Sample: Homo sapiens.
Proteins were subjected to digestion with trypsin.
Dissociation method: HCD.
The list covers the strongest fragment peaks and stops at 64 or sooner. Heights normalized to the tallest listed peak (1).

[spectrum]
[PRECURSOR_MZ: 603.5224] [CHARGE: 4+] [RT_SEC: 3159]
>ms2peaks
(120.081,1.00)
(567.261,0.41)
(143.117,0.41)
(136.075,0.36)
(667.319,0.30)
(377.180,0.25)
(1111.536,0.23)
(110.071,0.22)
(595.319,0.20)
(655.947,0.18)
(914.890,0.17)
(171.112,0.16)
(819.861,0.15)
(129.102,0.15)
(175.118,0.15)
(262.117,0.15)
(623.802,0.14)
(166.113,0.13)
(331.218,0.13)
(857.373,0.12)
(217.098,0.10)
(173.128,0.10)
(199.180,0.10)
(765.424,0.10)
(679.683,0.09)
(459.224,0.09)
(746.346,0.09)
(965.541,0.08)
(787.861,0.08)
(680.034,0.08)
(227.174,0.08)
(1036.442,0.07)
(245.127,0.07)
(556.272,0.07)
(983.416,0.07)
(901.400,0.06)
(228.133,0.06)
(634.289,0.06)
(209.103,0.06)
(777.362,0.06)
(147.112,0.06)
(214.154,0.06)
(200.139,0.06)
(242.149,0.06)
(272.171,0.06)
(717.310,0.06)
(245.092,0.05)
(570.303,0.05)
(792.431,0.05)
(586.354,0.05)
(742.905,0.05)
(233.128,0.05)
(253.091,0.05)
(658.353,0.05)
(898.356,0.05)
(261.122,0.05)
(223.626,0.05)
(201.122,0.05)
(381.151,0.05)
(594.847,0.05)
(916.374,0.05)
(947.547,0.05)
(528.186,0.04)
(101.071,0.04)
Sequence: FNLAHDC(cam)GYSISELNEDDRR
Assignment confidence: almost certain
Could also be: nothing close
Modifications: carbamidomethylation on C7
Calculated mass: 2410.0608 Da
Bonds covered: 12 of 19
Taxon: Homo sapiens
Order not shown by the fragments: F1-N2, L3-A4, G8-Y9, S12-E13, L14-D17
Peak assignments: 110.071 [immonium H], 120.081 [immonium F], 136.075 [immonium Y], 166.113 [y2^2], 173.128 [int. SI-28], 175.118 [y1], 200.139 [int. NL-28], 201.122 [int. SI], 209.103 [int. AH], 223.626 [y3^2], 228.133 [int. NL], 245.092 [b2-17], 253.091 [int. HD], 262.117 [b2], 331.218 [y2], 459.224 [y7^2], 567.261 [y9^2], 623.802 [y10^2], 655.947 [y16^3], 667.319 [y11^2], 777.362 [y13^2], 857.373 [y14^2], 898.356 [b8-17], 914.890 [y15^2], 983.416 [b17^2]